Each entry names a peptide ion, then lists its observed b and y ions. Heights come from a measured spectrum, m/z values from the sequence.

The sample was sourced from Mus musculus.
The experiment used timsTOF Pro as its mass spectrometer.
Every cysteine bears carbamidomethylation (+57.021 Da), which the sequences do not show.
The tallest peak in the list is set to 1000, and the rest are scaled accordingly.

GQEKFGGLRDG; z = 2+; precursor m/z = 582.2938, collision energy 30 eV
315.130; 881 [b(3)],
443.225; 1000 [b(4)],
517.273; 702 [y(5)],
574.294; 500 [y(6)],
590.293; 679 [b(5)],
721.363; 333 [y(7)],
849.458; 560 [y(8)],
978.500; 536 [y(9)]

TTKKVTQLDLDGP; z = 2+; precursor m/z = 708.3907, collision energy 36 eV
459.293; 646 [b(4)],
558.361; 1000 [b(5)],
629.314; 738 [y(6)],
659.409; 938 [b(6)],
787.467; 908 [b(7)],
900.551; 769 [b(8)],
1015.578; 754 [b(9)]

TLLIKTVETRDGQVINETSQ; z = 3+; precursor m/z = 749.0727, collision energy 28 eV
328.223; 229 [b(3)],
335.156; 664 [y(3)],
464.199; 762 [y(4)],
578.242; 606 [y(5)],
674.329; 517 [y(12) 2+],
691.326; 172 [y(6)],
728.412; 795 [b(13) 2+],
777.946; 836 [b(14) 2+],
790.394; 295 [y(7)],
834.488; 565 [b(15) 2+],
891.510; 631 [b(16) 2+],
956.031; 524 [b(17) 2+],
959.497; 369 [y(17) 2+],
975.474; 254 [y(9)],
1006.555; 1000 [b(18) 2+],
1016.039; 434 [y(18) 2+],
1050.071; 729 [b(19) 2+]

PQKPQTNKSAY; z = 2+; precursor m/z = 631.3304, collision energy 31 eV
354.214; 939 [b(3)],
468.245; 1000 [y(4)],
579.325; 476 [b(5)],
582.288; 805 [y(5)],
680.373; 598 [b(6)],
683.336; 122 [y(6)],
794.416; 439 [b(7)],
811.394; 585 [y(7)],
908.447; 792 [y(8)],
922.510; 268 [b(8)],
1036.542; 427 [y(9)]

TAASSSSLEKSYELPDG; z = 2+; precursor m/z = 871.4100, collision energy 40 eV
331.161; 973 [b(4)],
401.203; 1000 [y(4)],
418.193; 1000 [b(5)],
505.225; 120 [b(6)],
530.246; 813 [y(5)],
693.309; 560 [y(6)],
705.341; 653 [b(8)],
780.341; 854 [y(7)],
834.384; 547 [b(9)],
908.436; 347 [y(8)],
962.479; 720 [b(10)],
1037.479; 507 [y(9)],
1049.511; 333 [b(11)]

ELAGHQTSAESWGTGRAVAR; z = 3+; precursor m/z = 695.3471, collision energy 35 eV
416.262; 525 [y(4)],
508.251; 864 [b(5)],
530.786; 415 [y(10) 2+],
556.254; 1000 [b(11) 2+],
630.826; 602 [y(12) 2+],
636.310; 203 [b(6)],
674.342; 602 [y(13) 2+],
724.866; 915 [y(14) 2+],
788.895; 517 [y(15) 2+],
824.390; 85 [b(8)],
857.424; 305 [y(16) 2+],
885.935; 441 [y(17) 2+],
921.454; 602 [y(18) 2+],
1060.565; 466 [y(10)]

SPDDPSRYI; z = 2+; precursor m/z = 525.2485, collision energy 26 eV
300.119; 241 [b(3)],
415.146; 241 [b(4)],
451.266; 271 [y(3)],
538.298; 151 [y(4)],
635.351; 1000 [y(5)],
750.378; 111 [y(6)],
755.332; 171 [b(7)],
865.405; 437 [y(7)],
918.395; 60 [b(8)],
962.458; 211 [y(8)]

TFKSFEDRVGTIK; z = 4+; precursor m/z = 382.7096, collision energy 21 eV
361.245; 301 [y(3)],
377.218; 482 [b(3)],
394.735; 385 [y(7) 2+],
418.266; 245 [y(4)],
459.256; 573 [y(8) 2+],
464.250; 413 [b(4)],
506.248; 552 [b(8) 2+],
517.334; 420 [y(5)],
532.790; 413 [y(9) 2+],
555.783; 783 [b(9) 2+],
576.306; 1000 [y(10) 2+],
584.293; 315 [b(10) 2+],
611.319; 63 [b(5)],
640.354; 406 [y(11) 2+],
788.462; 518 [y(7)],
855.388; 650 [b(7)],
917.505; 63 [y(8)],
1064.573; 448 [y(9)]

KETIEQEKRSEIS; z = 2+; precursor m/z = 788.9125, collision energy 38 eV
359.193; 320 [b(3)],
435.209; 169 [y(4)],
472.277; 349 [b(4)],
591.310; 820 [y(5)],
601.319; 1000 [b(5)],
719.405; 465 [y(6)],
729.378; 337 [b(6)],
848.447; 256 [y(7)],
858.420; 453 [b(7)],
976.506; 924 [y(8)],
986.515; 209 [b(8)]

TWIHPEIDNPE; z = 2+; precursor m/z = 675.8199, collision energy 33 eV
359.156; 540 [y(3)],
538.277; 730 [b(4)],
635.330; 787 [b(5)],
764.373; 1000 [b(6)],
813.362; 112 [y(7)],
877.457; 281 [b(7)],
992.484; 775 [b(8)],
1063.505; 101 [y(9)]

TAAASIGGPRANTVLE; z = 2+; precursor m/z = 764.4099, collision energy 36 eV
315.166; 622 [b(4)],
402.198; 272 [b(5)],
461.261; 1000 [y(4)],
515.282; 641 [b(6)],
572.304; 680 [b(7)],
575.304; 913 [y(5)],
629.325; 262 [b(8)],
646.341; 524 [y(6)],
882.479; 320 [b(10)],
899.495; 359 [y(8)],
953.516; 456 [b(11)],
956.516; 932 [y(9)],
1013.537; 748 [y(10)],
1067.559; 398 [b(12)]